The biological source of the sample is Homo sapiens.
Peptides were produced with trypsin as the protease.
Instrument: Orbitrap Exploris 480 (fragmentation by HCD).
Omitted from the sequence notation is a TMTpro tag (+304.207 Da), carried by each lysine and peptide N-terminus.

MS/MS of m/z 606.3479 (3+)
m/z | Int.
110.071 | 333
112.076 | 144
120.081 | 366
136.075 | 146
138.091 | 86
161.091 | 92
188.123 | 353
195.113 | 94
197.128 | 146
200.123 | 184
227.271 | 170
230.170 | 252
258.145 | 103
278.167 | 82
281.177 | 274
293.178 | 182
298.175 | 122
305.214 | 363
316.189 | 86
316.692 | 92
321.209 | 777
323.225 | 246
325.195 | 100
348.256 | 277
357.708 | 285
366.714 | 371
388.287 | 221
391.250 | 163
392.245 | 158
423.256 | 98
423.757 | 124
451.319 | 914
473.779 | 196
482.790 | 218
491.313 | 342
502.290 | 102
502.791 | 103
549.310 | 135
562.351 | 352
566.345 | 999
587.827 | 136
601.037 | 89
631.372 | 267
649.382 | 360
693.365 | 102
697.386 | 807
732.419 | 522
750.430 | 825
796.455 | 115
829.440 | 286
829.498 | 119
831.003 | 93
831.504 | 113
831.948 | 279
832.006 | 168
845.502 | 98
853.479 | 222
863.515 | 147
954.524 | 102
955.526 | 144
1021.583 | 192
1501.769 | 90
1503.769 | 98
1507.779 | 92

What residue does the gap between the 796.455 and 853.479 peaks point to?
Between the peaks lies a gap of 57.024, matching glycine (G), for which the residue mass is 57.021.

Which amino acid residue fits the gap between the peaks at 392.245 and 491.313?
The step is 99.068; valine (V) has residue mass 99.068 and matches it.

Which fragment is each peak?
566.345  y_2
451.319  y_1
750.430  b_5
697.386  y_3
732.419  b_5-H2O
305.214  cleaved tag
649.382  b_4
562.351  b_3
491.313  b_2
631.372  b_4-H2O
853.479  y_5
1021.583  b_8
392.245  b_1
863.515  b_6
298.175  int TIT-H2O
796.455  y_4
258.145  int VAS
954.524  y_6
845.502  b_6-H2O
316.189  int TIT

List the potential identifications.
SVASTITGVMDK
Conf.: near certain, 99%